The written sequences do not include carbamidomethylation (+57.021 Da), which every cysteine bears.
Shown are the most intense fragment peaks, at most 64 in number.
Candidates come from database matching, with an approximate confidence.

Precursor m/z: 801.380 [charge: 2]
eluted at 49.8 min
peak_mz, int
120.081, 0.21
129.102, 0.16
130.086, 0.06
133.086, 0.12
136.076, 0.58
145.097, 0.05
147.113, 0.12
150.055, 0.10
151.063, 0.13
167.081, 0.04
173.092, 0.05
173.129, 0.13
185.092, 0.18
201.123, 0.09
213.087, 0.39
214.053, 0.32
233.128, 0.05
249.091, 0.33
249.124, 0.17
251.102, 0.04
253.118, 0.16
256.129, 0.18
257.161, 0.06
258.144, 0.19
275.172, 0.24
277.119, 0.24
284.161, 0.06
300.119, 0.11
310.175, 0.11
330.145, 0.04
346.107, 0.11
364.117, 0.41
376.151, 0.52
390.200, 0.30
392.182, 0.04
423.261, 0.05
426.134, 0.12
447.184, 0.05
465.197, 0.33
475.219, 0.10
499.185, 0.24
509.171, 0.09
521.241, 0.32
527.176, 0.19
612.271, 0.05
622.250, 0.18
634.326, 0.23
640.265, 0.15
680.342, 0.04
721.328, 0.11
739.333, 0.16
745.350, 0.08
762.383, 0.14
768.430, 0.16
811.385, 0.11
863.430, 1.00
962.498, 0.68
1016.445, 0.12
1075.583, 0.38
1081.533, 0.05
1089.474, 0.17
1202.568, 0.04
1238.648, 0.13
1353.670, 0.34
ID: TM(ox)DYLVTQIMDQK (0.99)
Elemental formula: C68H112N16O24S2
Theoretical neutral mass: 1600.7477 Da
Explained intensity: 65%
From protein: Germinal-center associated nuclear protein (MCM3AP, O60318)
Identified fragments: y1-H2O+ at 129.102, y1-NH3+ at 130.086, immonium Y at 136.076, y1+ at 147.113, int(VT-CO) at 173.129, b2-CH4SO+ at 185.092, int(VT) at 201.123, b2+ at 249.091, y2-H2O+ at 257.161, y2-NH3+ at 258.144, y2+ at 275.172, b3-CH4SO+ at 300.119, b3-H2O+ at 346.107, b3+ at 364.117, y3+ at 390.200, int(DYL) at 392.182, int(M(ox)DY) at 426.134, a4+ at 499.185, b4-H2O+ at 509.171, y4+ at 521.241, b4+ at 527.176, a5+ at 612.271, b5-H2O+ at 622.250, y5+ at 634.326, b5+ at 640.265, b6-H2O+ at 721.328, b6+ at 739.333, y6-NH3+ at 745.350, y6+ at 762.383, y7+ at 863.430, y8+ at 962.498, y9+ at 1075.583, b9+ at 1081.533, y10+ at 1238.648, y11+ at 1353.670

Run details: The sample was obtained from Homo sapiens. Cleaved with trypsin. The data were collected using HCD fragmentation.